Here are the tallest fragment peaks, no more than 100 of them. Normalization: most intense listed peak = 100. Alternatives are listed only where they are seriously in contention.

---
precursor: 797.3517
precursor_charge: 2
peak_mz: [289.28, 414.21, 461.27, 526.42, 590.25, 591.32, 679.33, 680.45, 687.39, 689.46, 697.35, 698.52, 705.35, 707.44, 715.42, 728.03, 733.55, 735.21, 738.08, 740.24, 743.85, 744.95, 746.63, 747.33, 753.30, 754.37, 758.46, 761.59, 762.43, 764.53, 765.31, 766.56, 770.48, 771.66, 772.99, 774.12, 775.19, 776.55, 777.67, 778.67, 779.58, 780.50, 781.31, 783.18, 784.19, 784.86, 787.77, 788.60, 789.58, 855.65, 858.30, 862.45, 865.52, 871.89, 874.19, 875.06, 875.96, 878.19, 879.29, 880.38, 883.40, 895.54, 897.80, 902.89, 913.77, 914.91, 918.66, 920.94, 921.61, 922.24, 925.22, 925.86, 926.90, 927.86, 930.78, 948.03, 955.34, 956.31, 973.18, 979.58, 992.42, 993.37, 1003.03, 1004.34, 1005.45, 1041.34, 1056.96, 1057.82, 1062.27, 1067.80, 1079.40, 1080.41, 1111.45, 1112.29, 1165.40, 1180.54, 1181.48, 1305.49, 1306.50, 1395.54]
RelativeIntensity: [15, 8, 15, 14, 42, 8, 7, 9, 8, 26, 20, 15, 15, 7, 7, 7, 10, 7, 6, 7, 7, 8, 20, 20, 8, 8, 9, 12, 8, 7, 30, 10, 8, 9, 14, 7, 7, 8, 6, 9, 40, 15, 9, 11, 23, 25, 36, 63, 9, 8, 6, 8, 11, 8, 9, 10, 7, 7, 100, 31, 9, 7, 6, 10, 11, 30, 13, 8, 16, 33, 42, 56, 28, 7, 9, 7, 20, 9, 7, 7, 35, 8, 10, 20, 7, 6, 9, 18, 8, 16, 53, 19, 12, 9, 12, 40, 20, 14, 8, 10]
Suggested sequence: TPSQTSLSSDEGDGGR (prob. 99%)
Chemical formula: C61H100N20O30; Precursor mass error: -1.6 ppm; Intensity explained: 36%; Neutral mass: 1592.689 Da
Marked peaks: 289.28 [y3], 414.21 [b4], 461.27 [y5], 590.25 [y6], 591.32 [y6+i], 687.39 [a7], 697.35 [b7-H2O], 705.35 [y7], 715.42 [b7], 775.19 [y8-NH3], 788.60 [prec-H2O^2], 879.29 [y9], 880.38 [y9+i], 992.42 [y10], 993.37 [y10+i], 1004.34 [b10], 1005.45 [b10+i], 1079.40 [y11], 1080.41 [y11+i], 1180.54 [y12], 1181.48 [y12+i], 1305.49 [b13], 1306.50 [b13+i], 1395.54 [y14]

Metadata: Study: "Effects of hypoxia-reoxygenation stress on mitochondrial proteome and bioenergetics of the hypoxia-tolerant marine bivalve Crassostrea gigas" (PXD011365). Biological source: Magallana gigas. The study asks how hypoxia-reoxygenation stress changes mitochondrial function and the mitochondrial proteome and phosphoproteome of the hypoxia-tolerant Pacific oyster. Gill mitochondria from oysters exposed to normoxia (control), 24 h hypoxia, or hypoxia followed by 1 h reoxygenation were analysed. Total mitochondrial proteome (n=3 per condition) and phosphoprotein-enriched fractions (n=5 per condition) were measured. Sample details: material: gill mitochondria; extract: phosphoprotein-enriched mitochondrial proteins. Digestion protease: trypsin. Expect fragment mass errors of up to 0.5 m/z.